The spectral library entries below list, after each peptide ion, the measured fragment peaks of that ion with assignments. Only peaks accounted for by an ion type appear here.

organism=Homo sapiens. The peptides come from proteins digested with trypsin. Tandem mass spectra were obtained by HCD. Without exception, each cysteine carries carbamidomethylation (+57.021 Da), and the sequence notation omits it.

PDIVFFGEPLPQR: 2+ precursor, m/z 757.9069
101.072|111 = Imm-Q
120.082|221 = Imm-F
175.120|244 = y1
183.151|40 = int(PL-CO)
185.093|157 = a2
211.144|39 = int(PL)
213.088|999 = b2
213.160|57 = int(IV)
226.119|67 = int(PQ)
298.177|124 = a3
326.172|806 = b3
383.204|35 = y3-NH3
397.248|222 = a4
400.231|143 = y3
425.241|173 = b4
593.346|43 = y5-NH3
610.369|606 = y5
796.433|516 = y7
943.501|517 = y8
1090.570|668 = y9
1189.630|173 = y10
Assignment confidence: very high, 99%

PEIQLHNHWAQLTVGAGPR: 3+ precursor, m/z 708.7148
110.072|124 = Imm-H
159.093|339 = Imm-W
199.109|450 = a2
227.104|899 = b2
242.151|88 = int(IQ)
252.111|135 = int(HN)
312.167|82 = y3-NH3
329.195|106 = y3
340.189|240 = b3
400.233|68 = y4
440.757|61 = y9-H2O^2
457.255|557 = y5
468.249|218 = b4
485.252|243 = b8^2
553.340|63 = a5
556.328|405 = y6
578.292|248 = b9^2
581.335|135 = b5
605.301|66 = b10-NH3^2
613.812|441 = b10^2
646.851|118 = y12^2
657.373|922 = y7
669.325|56 = b11-NH3^2
677.842|546 = b11^2
703.040|187 = precursor-NH3^3
718.393|116 = b6
734.381|167 = b12^2
763.892|100 = y14-NH3^2
770.458|662 = y8
772.399|289 = y14^2
775.904|162 = b13-H2O^2
820.436|56 = y15-NH3^2
820.937|71 = y15-NH3^2 isotope
828.946|226 = y15^2
832.437|113 = b7
881.491|77 = y9-NH3
883.974|99 = y16-H2O^2
884.467|292 = y16-NH3^2
892.976|167 = y16^2
898.518|637 = y9
941.009|76 = y17-NH3^2
941.505|170 = y17-NH3^2 isotope
949.518|453 = y17^2
969.551|999 = y10
1005.534|118 = y18-NH3^2
1014.040|186 = y18^2
1155.635|375 = y11
1226.613|67 = b10
1292.697|107 = y12
1406.746|83 = y13
Assignment confidence: very high, 99%